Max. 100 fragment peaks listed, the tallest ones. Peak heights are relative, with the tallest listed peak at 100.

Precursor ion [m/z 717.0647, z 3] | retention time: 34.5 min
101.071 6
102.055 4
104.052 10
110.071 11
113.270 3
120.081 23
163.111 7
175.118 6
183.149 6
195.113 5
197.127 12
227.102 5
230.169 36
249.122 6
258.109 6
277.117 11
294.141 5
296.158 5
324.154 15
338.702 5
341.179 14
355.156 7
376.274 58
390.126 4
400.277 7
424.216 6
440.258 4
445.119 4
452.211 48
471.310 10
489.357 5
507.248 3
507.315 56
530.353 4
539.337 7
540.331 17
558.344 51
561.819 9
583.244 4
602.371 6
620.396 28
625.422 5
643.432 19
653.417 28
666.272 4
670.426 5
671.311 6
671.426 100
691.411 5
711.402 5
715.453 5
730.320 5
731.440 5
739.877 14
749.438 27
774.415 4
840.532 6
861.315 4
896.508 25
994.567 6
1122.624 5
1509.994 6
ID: (tmt)-AVASLPPEQMFELMK(tmt)
Confidence in the match: 0.99
Modifications: a TMT 6/10/11-plex tag on the N-terminus and a TMT 6/10/11-plex tag on K15; Formula: C92[13C]8H163N19[15N]2O26S2; Monoisotopic mass: 2148.1729 Da; Explained intensity: 76%; Backbone bonds with an ion: 11 of 14; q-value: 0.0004; Protein: Cleavage stimulation factor subunit 2 (CSTF2, A0A8V0YX48); Residues: 131-145; Taxon: Gallus gallus; Order not fixed by the main ion series: A1-V2, P6-E8
Peak annotations: imm(Q) (101.071), imm(E) (102.055), imm(M) (104.052), imm(F) (120.081), int(PP) (195.113), int(PE) (227.102), cleaved tag (230.169), int(FE-CO) (249.122), int(EQ) (258.109), int(FE) (277.117), int(PPE) (324.154), y1 (376.274), b2 (400.277), int(PPEQ) (452.211), b3 (471.310), y2 (507.315), b4-H2O (540.331), b4 (558.344), y3 (620.396), a5 (643.432), b5-H2O (653.417), b5 (671.426), int(PPEQMF) (730.320), y10++ (739.877), y4 (749.438), y5 (896.508), b8 (994.567), b9 (1122.624)

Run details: Sample organism: Gallus gallus. Sample conditions: strain: specific-pathogen-free chicken; material: bursa of Fabricius; fraction: 5. Digestion was done with trypsin. Which instrument and fragmentation? Q Exactive Plus and HCD.